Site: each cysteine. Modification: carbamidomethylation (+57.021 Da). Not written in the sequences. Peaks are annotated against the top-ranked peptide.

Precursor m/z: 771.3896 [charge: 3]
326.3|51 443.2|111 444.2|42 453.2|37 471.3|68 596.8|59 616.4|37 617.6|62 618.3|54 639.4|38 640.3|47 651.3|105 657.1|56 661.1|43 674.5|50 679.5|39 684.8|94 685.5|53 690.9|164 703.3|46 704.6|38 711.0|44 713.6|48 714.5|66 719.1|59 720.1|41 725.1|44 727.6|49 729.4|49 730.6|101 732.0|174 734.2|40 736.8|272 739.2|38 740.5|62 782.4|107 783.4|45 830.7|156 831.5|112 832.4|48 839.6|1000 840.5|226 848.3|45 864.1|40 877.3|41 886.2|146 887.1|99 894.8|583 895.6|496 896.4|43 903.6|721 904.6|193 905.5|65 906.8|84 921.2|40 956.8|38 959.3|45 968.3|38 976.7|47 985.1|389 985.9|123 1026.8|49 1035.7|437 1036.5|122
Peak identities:
326.3 → b3-H2O
640.3 → y5
674.5 → y11(2+)
690.9 → y17(3+)
732.0 → y12(2+)
782.4 → y13(2+)
839.6 → y14(2+)
903.6 → y15(2+)
985.1 → y16(2+)
1035.7 → y17(2+)
Hits:
#1 ELTYQNTDLSEIK[+8.0142]EEEQVK[+8.0142] (0.99)
Modified residues: a heavy SILAC label on K13 and a heavy SILAC label on K19; Chemical formula: C86[13C]12H158N20[15N]4O39; Share of listed intensity explained: 39%; Cleavages seen: 8 of 18; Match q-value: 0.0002; Protein: Leucine-rich repeat flightless-interacting protein 1 (LRRFIP1, Q32MZ4); Taxon: Homo sapiens; Precursor neutral mass: 2311.147 Da; Stretches of unproven order: E1-L2, L9-E14, E15-K19

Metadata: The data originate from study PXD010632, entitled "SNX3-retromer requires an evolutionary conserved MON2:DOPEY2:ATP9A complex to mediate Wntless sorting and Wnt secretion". The sample analysed here came from Homo sapiens. Sample conditions: strain: RPE-1; material: cell lysate; extract: GFP nanotrap immunoprecipitation; silac channels: GFP (light), GFP-SNX3 (medium), GFP-SNX12 (heavy). Cleavage enzyme: trypsin. Instrument = LTQ Orbitrap Velos; fragmentation = CID. Low-resolution MS/MS; allow 0.5 m/z on fragment masses.